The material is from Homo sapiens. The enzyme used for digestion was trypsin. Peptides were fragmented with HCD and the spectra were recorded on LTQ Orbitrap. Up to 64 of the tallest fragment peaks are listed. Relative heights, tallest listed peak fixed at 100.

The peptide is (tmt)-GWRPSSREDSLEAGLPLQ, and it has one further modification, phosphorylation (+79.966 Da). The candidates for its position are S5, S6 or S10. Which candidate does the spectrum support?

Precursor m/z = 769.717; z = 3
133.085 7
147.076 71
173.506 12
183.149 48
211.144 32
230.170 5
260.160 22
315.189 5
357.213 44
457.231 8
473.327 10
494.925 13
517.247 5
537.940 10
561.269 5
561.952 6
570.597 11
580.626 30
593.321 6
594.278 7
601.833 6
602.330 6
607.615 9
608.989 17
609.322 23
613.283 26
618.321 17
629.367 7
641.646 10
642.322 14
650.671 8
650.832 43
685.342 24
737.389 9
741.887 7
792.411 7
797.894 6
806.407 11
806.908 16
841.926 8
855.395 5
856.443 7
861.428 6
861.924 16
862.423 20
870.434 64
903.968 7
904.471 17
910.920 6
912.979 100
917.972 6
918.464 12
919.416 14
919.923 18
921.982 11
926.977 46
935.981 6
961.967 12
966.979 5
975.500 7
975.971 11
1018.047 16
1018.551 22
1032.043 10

The site is S10: (tmt)-GWRPSSREDS(ph)LEAGLPLQ. Placement on S10 fits b8++ at 593.321 and b9++ at 650.832; placement on S6 does not. On the basis of b8++ at 593.321 and b9++ at 650.832, the site that fits is S10, not S5.

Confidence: 98%
Assignments:
ion	m/z
y1	147.076
whole tag	230.170
y2	260.160
b3++	315.189
y3	357.213
b8++	593.321
b3	629.367
b9-NH3++	642.322
b9++	650.832
b10-H3PO4++	685.342
b11-H3PO4++	741.887
b12-H3PO4++	806.407
b12-H3PO4++ 13C	806.908
b13-H3PO4++	841.926
b12++	855.395
b14-H3PO4++	870.434
b14++	919.416
b14++ 13C	919.923
b15-H3PO4++	926.977
b16-H3PO4++	975.500
b15++	975.971
b17-H3PO4++	1032.043